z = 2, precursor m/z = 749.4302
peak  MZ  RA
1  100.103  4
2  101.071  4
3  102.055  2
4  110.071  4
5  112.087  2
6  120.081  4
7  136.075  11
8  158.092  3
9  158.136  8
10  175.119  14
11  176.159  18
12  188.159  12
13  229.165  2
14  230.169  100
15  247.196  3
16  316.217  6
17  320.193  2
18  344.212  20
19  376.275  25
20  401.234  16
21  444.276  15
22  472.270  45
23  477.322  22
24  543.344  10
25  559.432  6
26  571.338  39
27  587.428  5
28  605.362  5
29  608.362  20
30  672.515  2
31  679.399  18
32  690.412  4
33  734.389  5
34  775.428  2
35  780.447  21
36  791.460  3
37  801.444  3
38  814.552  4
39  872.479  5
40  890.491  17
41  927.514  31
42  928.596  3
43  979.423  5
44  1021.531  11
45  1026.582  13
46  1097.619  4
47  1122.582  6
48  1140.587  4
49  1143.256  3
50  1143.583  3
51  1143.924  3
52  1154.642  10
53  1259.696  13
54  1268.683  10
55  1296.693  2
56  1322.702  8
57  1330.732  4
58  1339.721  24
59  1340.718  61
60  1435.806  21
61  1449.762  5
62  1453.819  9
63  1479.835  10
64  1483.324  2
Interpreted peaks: imm F 120.08, intact tag 230.17, a1 316.22, b1 344.21, y1 376.28, b2 401.23, a3 444.28, b3 472.27, y2 477.32, a4 543.34, b4 571.34, y3 608.36, y4 679.40, y5 780.45, b6-H2O 801.44, b7-H2O 872.48, b7 890.49, y6 927.51, b8 1021.53, y7 1026.58, y8 1097.62, b9 1122.58, y9 1154.64
Leading candidate: (tmt)-NGAVFTAMTK(tmt) (99%)
Calculated monoisotopic mass: 1496.8427 Da | Precursor error: +2.1 ppm | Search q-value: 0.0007 | Protein's organism: Nematostella vectensis | Precursor neutral mass: 1496.846 Da

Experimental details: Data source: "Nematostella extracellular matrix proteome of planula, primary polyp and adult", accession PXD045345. The sample was taken from Nematostella vectensis. The peptides come from proteins digested with trypsin. Note that the instrument was Q Exactive.